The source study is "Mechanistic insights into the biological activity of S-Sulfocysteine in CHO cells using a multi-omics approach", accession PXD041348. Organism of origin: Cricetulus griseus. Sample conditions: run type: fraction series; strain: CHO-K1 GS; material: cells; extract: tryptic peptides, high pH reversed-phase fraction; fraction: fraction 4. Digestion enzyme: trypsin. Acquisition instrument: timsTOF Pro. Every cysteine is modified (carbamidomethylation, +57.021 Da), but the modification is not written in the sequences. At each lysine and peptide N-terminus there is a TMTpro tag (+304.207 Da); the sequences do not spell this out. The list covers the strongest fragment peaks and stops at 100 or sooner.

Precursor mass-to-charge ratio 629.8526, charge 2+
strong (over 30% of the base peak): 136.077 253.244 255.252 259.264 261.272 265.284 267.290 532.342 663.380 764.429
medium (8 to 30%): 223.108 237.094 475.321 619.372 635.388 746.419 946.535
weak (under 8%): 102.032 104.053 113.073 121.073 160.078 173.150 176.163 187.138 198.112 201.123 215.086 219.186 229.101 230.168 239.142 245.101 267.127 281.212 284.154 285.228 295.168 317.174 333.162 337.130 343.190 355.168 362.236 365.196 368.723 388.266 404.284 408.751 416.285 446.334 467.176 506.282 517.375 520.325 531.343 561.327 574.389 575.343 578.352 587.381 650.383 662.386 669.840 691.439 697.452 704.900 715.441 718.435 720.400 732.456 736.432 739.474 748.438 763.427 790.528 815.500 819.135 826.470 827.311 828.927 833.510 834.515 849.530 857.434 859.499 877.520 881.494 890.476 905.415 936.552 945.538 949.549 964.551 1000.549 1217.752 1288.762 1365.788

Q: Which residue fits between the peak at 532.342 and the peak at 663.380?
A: A gap of 131.038 fits methionine (M), residue mass 131.040.

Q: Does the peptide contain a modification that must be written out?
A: Negative.

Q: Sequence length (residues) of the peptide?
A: Peptide length = 9 residues.

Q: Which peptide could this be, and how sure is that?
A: GLGMTLSYL
ID confidence: very high, 99%

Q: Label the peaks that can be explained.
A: {"295.168": "y2", "362.236": "b1", "475.321": "b2", "532.342": "b3", "663.380": "b4", "764.429": "b5", "877.520": "b6", "964.551": "b7", "746.419": "b5-H2O", "859.499": "b6-H2O", "946.535": "b7-H2O", "635.388": "a4", "736.432": "a5", "936.552": "a7", "104.053": "immonium M", "136.077": "immonium Y"}